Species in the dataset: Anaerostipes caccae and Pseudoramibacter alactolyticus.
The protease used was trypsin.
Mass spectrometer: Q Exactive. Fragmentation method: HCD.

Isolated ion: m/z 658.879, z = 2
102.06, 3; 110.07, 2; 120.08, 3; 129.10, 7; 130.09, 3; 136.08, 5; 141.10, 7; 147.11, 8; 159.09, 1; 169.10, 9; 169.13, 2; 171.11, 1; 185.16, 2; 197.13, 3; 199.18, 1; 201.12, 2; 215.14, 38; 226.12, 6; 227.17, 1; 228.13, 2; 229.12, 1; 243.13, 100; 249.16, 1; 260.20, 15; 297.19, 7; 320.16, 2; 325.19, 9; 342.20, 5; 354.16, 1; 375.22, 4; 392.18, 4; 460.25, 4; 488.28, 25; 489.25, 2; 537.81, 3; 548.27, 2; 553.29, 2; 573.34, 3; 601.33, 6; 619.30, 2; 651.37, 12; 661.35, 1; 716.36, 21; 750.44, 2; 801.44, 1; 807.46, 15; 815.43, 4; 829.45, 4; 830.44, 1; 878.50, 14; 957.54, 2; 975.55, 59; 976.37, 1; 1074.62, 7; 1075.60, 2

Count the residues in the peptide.
12 residues in total.

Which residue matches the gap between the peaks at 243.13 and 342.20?
Peak-to-peak difference 99.07; matches valine (V), residue mass 99.07.

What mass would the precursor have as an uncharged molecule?
Mass (neutral) 1315.743 Da, computed as (m/z − 1.00728) × 2.

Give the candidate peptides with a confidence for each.
LEVPAGVYIDIK
ID confidence: 99%

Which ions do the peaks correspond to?
E immonium	102.06
y1-H2O	129.10
y1-NH3	130.09
Y immonium	136.08
int(PA-CO)	141.10
y1	147.11
int(PA)	169.10
int(VP-CO)	169.13
int(VP)	197.13
int(EV-CO)	201.12
a2	215.14
int(PAG)	226.12
int(AGV)	228.13
int(EV)	229.12
b2	243.13
y2	260.20
int(GVY)	320.16
int(VPAG)	325.19
b3	342.20
y3	375.22
y9++	488.28
y10++	537.81
int(PAGVYI)	601.33
y5	651.37
y6	750.44
y7	807.46
b8	829.45
y8	878.50
y9-H2O	957.54
y9	975.55
y10	1074.62

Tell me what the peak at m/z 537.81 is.
The signal at m/z 537.81 corresponds to y10++, namely the last 10 residues (VPAGVYIDIK), charge 2+.

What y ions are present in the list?
y1, y2, y3, y5, y6, y7, y8, y9 and y10.

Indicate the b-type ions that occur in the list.
b2, b3 and b8.